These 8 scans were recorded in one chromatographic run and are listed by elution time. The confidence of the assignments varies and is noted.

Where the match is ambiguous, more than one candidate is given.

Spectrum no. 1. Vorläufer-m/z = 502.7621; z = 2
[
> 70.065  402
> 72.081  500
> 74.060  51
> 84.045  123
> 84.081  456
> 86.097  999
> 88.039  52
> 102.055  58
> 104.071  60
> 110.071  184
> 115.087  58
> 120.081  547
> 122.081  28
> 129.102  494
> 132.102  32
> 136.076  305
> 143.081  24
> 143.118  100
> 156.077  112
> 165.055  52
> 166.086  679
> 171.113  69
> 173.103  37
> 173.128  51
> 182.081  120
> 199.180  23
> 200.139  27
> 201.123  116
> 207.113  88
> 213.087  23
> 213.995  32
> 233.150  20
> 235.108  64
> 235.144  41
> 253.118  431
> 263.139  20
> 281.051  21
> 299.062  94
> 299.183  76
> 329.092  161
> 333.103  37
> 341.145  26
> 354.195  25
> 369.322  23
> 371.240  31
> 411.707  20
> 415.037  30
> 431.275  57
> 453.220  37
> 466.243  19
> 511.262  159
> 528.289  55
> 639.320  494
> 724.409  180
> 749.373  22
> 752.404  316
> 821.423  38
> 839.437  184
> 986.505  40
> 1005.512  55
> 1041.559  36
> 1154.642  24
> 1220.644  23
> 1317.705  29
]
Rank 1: AARPDQLSF, highly likely
Calculated mass: 1003.5087 Da | Mass error: +0.9 ppm | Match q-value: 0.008
Ion assignments: 166.086 [y1]; 253.118 [y2]; 143.081 [b2]; 299.183 [b3]; 511.262 [b5]; 639.320 [b6]; 752.404 [b7]; 839.437 [b8]; 235.108 [y2-H2O]; 821.423 [b8-H2O]; 411.707 [b8-NH3++]; 115.087 [a2]; 724.409 [a7]; 173.128 [int LS-CO]; 201.123 [int LS]; 213.087 [int PD]; 341.145 [int PDQ]; 70.065 [immonium P]; 84.045 [immonium Q-NH3]; 86.097 [immonium L/I]; 88.039 [immonium D]; 120.081 [immonium F]

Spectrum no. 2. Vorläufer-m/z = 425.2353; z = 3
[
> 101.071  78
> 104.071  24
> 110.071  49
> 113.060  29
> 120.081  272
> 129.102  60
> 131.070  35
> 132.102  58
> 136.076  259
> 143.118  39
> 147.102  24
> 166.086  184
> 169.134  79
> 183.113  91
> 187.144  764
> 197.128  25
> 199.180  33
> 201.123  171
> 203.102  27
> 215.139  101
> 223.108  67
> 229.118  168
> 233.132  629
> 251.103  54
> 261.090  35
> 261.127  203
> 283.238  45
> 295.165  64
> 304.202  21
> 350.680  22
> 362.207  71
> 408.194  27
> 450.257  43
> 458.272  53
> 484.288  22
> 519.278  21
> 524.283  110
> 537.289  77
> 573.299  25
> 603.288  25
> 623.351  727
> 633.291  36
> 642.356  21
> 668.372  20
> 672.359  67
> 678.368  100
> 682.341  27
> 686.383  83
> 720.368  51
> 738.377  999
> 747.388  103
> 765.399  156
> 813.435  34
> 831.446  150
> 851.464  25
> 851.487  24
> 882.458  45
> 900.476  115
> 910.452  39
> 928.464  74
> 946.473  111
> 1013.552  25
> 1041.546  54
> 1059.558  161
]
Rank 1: TIIDVRGHSYL, highly likely
Calculated mass: 1272.6826 Da | Mass error: +1.1 ppm | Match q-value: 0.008
Ion assignments: 132.102 [y1]; 295.165 [y2]; 831.446 [y7]; 946.473 [y8]; 1059.558 [y9]; 215.139 [b2]; 813.435 [y7-H2O]; 928.464 [y8-H2O]; 1041.546 [y9-H2O]; 197.128 [b2-H2O]; 187.144 [a2]; 450.257 [int VRGH]; 484.288 [int IDVR]; 110.071 [immonium H]; 136.076 [immonium Y]

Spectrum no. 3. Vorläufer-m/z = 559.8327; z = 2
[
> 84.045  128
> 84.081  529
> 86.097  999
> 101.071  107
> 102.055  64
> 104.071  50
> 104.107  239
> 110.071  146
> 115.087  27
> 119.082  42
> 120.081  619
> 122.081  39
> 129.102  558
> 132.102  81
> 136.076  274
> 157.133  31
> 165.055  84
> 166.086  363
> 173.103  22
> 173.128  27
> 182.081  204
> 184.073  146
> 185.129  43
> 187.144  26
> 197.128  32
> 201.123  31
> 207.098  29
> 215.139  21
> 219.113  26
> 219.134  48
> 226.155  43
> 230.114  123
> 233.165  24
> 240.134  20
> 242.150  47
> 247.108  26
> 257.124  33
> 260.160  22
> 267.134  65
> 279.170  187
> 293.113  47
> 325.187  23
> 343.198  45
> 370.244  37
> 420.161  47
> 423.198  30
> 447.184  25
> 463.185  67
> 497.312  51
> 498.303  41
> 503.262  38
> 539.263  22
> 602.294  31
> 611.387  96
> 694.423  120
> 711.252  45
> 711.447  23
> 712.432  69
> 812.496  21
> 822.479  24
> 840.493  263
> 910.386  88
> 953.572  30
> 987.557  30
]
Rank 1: KQIQITQLF, highly likely
Calculated mass: 1117.6495 Da | Mass error: +1.2 ppm | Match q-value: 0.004
Ion assignments: 166.086 [y1]; 279.170 [y2]; 370.244 [b3]; 498.303 [b4]; 611.387 [b5]; 712.432 [b6]; 840.493 [b7]; 953.572 [b8]; 240.134 [b2-NH3]; 694.423 [b6-H2O]; 822.479 [b7-H2O]; 812.496 [a7]; 187.144 [int IT-CO]; 197.128 [int IT-H2O]; 215.139 [int IT]; 230.114 [int TQ]; 242.150 [int QI]; 325.187 [int QIT-H2O]; 343.198 [int QIT]; 84.045 [immonium Q-NH3]; 84.081 [immonium K-NH3]; 86.097 [immonium L/I]; 101.071 [immonium Q]; 120.081 [immonium F]

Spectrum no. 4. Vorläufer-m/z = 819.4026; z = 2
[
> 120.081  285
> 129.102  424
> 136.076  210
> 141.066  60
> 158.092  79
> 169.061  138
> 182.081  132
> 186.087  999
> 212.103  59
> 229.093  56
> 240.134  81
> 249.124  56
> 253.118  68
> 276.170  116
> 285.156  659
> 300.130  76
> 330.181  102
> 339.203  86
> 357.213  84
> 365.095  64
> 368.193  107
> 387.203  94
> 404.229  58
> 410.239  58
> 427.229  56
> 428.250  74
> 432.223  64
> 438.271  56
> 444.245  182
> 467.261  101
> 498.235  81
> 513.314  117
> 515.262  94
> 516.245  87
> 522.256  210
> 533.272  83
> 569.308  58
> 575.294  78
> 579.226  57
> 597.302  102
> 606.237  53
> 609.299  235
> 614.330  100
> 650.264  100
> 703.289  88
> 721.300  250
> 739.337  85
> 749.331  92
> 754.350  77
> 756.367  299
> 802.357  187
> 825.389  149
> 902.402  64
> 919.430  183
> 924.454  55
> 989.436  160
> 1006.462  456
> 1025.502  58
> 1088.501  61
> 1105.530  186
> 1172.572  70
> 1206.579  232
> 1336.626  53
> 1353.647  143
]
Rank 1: ANVFTVSYFKNNAY, almost certain
Calculated mass: 1636.7886 Da | Mass error: +1.3 ppm | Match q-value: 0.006
Ion assignments: 182.081 [y1]; 253.118 [y2]; 609.299 [y5]; 756.367 [y6]; 919.430 [y7]; 1006.462 [y8]; 1105.530 [y9]; 1206.579 [y10]; 1353.647 [y11]; 186.087 [b2]; 285.156 [b3]; 432.223 [b4]; 533.272 [b5]; 739.337 [y6-NH3]; 902.402 [y7-NH3]; 989.436 [y8-NH3]; 1088.501 [y9-NH3]; 1336.626 [y11-NH3]; 169.061 [b2-NH3]; 515.262 [b5-H2O]; 516.245 [b5-NH3]; 614.330 [b6-H2O]; 158.092 [a2]; 404.229 [a4]; 229.093 [int NN]; 249.124 [int FT]; 276.170 [int FK]; 300.130 [int NNA]; 120.081 [immonium F]; 136.076 [immonium Y]

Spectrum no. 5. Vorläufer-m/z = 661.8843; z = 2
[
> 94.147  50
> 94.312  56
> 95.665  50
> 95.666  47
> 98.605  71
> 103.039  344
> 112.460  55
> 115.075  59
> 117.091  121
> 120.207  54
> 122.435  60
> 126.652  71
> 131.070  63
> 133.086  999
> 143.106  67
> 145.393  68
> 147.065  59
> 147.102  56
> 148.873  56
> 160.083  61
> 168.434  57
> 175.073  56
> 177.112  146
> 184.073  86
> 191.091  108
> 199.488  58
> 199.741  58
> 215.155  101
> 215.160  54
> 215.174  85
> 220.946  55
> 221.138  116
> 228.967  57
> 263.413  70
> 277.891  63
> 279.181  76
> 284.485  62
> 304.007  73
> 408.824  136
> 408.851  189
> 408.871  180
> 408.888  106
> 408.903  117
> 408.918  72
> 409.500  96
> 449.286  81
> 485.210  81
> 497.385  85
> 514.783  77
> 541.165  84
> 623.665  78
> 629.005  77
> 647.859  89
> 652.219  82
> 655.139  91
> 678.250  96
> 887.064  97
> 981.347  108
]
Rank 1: no peptide assigned

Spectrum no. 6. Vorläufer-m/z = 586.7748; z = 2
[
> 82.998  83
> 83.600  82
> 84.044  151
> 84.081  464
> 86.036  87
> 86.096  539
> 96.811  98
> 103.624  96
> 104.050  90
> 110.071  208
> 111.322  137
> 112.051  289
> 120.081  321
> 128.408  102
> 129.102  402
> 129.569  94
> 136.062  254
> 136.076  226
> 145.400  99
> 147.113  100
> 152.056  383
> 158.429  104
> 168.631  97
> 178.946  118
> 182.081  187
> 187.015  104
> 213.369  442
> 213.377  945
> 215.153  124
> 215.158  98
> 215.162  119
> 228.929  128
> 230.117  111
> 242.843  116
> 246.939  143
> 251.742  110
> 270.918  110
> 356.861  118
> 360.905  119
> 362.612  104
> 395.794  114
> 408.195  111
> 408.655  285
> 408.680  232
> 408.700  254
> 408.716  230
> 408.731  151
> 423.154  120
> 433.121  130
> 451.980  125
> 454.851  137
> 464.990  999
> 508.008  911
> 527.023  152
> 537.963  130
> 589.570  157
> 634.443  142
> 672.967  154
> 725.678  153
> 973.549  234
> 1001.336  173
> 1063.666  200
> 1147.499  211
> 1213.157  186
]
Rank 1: no reliable match

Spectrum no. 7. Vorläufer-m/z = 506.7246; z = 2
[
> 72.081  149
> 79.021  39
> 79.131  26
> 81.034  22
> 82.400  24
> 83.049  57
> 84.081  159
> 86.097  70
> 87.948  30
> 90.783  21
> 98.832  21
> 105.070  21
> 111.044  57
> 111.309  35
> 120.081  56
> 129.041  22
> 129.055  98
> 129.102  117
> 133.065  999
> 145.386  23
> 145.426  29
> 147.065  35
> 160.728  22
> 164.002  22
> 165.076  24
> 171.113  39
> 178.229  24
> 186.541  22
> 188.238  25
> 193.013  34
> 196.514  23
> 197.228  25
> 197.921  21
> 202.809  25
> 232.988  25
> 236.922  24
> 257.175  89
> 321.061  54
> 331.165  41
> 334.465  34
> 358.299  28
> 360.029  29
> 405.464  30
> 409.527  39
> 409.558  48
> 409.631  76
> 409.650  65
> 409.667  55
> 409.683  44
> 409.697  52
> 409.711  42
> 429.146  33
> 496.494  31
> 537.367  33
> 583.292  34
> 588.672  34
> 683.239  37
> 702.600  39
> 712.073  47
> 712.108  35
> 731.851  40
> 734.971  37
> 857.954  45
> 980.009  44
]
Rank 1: not identified

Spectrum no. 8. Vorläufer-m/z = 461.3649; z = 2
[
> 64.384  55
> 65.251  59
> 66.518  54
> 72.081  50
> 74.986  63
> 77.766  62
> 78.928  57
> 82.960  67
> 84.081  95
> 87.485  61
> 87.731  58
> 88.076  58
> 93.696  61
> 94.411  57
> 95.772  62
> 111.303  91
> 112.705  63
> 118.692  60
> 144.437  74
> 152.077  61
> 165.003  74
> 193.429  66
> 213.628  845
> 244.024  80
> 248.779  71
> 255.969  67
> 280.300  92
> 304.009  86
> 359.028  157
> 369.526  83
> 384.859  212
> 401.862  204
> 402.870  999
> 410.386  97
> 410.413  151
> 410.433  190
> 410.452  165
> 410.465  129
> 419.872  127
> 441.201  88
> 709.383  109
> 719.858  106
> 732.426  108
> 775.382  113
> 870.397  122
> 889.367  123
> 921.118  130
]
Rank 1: unidentified

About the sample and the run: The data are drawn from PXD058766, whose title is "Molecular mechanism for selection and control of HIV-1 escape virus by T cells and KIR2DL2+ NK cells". Species listed for the study: Homo sapiens and Human immunodeficiency virus 1. HLA class I-peptide complexes immunoprecipitated with W6/32 from infected cells, acid-eluted, RP-HPLC pre-fractionated into odd/even pools; nanoLC C18 60 min gradient, Q Exactive HF-X DDA, HCD. Sample details: strain: CD4.221-C*12:02; material: B lymphoblastoid cells; treatment: HIV-1 NL4-3 PolV472A infection; genotype: virus Pol V472A mutant; time: 3 days post infection; extract: HLA class I peptides (W6/32 immunoprecipitation); fraction: even fraction pool. The samples were not digested with a protease.